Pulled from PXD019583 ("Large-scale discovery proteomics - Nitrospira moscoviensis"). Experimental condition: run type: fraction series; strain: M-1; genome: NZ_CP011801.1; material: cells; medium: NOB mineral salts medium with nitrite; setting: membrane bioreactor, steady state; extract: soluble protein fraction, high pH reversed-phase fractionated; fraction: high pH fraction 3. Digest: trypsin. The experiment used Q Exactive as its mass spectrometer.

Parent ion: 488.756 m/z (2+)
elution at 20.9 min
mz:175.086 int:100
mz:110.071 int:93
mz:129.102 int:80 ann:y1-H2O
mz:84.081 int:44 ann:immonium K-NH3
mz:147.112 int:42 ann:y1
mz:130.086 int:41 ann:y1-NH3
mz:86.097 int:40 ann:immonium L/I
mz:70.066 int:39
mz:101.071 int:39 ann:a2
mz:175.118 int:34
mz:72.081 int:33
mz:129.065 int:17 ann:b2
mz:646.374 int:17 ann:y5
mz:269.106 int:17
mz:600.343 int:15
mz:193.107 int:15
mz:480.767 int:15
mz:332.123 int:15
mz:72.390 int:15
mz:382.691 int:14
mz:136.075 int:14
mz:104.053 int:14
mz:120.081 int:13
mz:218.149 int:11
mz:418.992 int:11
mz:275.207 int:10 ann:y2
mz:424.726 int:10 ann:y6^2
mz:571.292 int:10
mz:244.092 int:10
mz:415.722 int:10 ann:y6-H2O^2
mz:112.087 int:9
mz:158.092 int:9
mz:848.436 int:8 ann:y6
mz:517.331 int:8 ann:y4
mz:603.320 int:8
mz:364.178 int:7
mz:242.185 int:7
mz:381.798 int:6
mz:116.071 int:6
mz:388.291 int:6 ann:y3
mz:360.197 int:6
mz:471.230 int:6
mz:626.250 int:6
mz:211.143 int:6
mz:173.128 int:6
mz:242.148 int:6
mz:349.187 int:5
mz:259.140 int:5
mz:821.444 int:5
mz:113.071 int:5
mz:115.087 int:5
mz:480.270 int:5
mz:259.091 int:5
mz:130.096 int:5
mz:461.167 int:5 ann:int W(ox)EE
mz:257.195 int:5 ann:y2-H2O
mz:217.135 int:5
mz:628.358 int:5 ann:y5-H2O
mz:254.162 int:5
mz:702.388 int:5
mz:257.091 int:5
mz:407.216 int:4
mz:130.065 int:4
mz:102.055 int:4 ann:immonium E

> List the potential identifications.
GAW(ox)EELKK
Confidence in the match: 0.90
Close rivals: none close

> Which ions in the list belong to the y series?
y1, y2, y3, y4, y5 and y6.

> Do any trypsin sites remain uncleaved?
1, located after K7.

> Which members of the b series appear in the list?
b2.

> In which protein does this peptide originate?
Uncharacterized protein (NITMOv2_4475, A0A0K2GIZ3), residues 92 to 99.